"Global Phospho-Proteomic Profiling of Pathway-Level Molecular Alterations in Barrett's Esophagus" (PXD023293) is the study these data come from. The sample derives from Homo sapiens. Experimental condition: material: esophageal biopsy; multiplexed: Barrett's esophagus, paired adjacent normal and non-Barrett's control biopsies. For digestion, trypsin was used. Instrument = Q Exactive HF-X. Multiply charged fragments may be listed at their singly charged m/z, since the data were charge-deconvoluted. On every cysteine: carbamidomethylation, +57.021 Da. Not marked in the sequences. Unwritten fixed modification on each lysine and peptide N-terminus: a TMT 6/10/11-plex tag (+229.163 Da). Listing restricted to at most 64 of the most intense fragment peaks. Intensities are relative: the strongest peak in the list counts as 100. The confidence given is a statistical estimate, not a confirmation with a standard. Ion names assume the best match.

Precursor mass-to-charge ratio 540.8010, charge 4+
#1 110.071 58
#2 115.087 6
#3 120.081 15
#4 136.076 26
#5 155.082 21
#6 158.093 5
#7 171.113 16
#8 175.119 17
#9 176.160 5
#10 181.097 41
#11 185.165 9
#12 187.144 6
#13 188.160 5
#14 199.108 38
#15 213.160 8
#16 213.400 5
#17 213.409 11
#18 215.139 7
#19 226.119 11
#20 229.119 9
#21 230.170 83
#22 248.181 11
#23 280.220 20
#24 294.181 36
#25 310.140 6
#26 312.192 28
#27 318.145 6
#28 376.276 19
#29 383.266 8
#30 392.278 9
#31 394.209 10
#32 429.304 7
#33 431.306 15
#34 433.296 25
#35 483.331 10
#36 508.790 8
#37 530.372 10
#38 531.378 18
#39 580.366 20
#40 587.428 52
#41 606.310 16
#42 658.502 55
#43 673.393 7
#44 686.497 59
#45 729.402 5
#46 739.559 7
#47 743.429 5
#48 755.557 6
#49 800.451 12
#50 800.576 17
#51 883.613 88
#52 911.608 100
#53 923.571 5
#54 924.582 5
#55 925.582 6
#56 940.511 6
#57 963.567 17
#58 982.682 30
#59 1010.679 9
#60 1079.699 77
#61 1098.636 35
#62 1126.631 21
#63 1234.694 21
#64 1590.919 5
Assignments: 376.276 [y1 +K]; 433.296 [y2 +G]; 580.366 [y3 +F]; 743.429 [y4 +Y]; 800.451 [y5 +G]; 606.310 [b3 +NFD]; 963.567 [b4 +K]; 1126.631 [b5 +Y]; 1098.636 [a5]; 110.071 [immonium H]; 120.081 [immonium F]; 136.076 [immonium Y]; 230.170 [intact tag]
Likeliest peptide: NFDKYHPGYFGK
Conf.: confident
Modified residues: only the fixed ones | Calculated monoisotopic mass: 2159.1772 Da | Mass error: -1.1 ppm | Matched intensity: 26% | Backbone bonds with an ion: 8 of 11 | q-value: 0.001 | From protein: Large ribosomal subunit protein uL15 (RPL27A, P46776) | Location: 44-55 | Taxon: Homo sapiens | Neutral mass: 2159.175 Da | Cleavage: one end was not made by the enzyme